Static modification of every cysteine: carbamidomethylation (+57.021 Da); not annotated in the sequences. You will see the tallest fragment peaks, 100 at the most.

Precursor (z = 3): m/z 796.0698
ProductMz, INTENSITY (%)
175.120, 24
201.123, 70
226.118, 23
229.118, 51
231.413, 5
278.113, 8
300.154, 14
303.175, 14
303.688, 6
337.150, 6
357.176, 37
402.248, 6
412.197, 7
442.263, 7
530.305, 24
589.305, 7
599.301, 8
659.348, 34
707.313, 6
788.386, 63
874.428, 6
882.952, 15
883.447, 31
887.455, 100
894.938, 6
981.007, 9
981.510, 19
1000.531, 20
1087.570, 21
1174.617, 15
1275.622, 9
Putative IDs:
1. DIAGIEPQWTTSSIVEEQVQR (prob. 0.99)
Mods: none | Molecular formula: C103H164N28O37 | Mass error: +2.7 ppm | Share of listed intensity explained: 79% | From protein: GMP synthase [glutamine-hydrolyzing] (guaA, A0A9R0NRH7) | Residues: 191-211 | Neutral mass: 2385.188 Da | Order not fixed by the main ion series: D1-I2, I5-E6, P7-T11
Matched peaks:
m/z 175.120: y1
m/z 201.123: a2
m/z 226.118: PQ internal
m/z 229.118: b2
m/z 300.154: b3
m/z 303.175: y2
m/z 357.176: b4
m/z 402.248: y3
m/z 412.197: PQW internal
m/z 530.305: y4
m/z 599.301: b6
m/z 659.348: y5
m/z 788.386: y6
m/z 887.455: y7
m/z 1000.531: y8
m/z 1087.570: y9
m/z 1174.617: y10

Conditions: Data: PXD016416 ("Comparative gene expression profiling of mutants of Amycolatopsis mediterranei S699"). This sample is of Amycolatopsis mediterranei S699 origin. Protein digestion was performed with trypsin. For these measurements the instrument was Q Exactive.